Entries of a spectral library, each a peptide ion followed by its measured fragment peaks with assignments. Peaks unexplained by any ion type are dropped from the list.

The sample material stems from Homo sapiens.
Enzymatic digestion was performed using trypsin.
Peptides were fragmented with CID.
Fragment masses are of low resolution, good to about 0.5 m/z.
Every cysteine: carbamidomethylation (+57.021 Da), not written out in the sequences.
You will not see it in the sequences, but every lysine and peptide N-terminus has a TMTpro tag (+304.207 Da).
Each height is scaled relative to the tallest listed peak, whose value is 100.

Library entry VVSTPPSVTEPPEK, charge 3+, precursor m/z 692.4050
387.85	100	y_4^2
451.44	9	y_1
527.39	9	b_8-H2O^2
536.55	5	b_8^2
580.51	2	y_2
642.54	28	b_10-H2O^2
673.51	3	b_4-H2O
677.62	7	y_3
774.53	31	y_4
775.45	4	y_4 13C
1071.82	2	b_8
1301.90	25	b_10
1302.95	9	b_10 13C
ID confidence: almost certain, 99%

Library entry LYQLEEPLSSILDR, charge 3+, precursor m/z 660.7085
290.22	10	y_2
355.25	12	b_3^2
403.30	18	y_3
411.83	49	b_4^2
418.35	9	b_1
450.90	92	y_8^2
476.40	87	b_5^2
506.34	3	y_9-H2O^2
515.40	15	y_9^2
516.34	11	y_4
517.40	4	y_4 13C
540.90	46	b_6^2
570.95	5	y_10-H2O^2
579.99	13	y_10^2
581.44	10	b_2
582.37	4	b_2 13C
589.34	17	b_7^2
603.40	39	y_5
604.38	6	y_5 13C
636.37	17	y_11^2
646.13	27	b_8^2
689.42	27	b_9^2
690.42	33	y_6
691.34	11	y_6 13C
709.49	57	b_3
710.46	14	b_3 13C
724.11	12	b_10-H2O^2
780.52	27	b_11-H2O^2
789.51	10	b_11^2
803.41	6	y_7
822.50	31	b_4
823.51	9	b_4 13C
846.13	32	b_12^2
900.58	100	y_8
901.58	34	y_8 13C
951.61	19	b_5
952.52	5	b_5 13C
1029.67	17	y_9
1030.65	7	y_9 13C
1080.67	55	b_6
1081.76	13	b_6 13C
1158.74	9	y_10
1159.82	3	y_10 13C
ID confidence: almost certain, 99%

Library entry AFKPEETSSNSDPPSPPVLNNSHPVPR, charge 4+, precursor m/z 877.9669
468.36	4	y_4
478.42	3	b_3^2
656.11	3	b_6^2
664.17	22	y_12^2
706.66	3	b_7^2
750.22	2	b_8^2
804.62	71	y_15^2
850.78	3	b_10^2
920.57	2	y_8
951.65	100	b_12^2
1000.01	2	b_13^2
1326.99	4	y_12
1328.00	3	y_12 13C
ID confidence: almost certain, 99%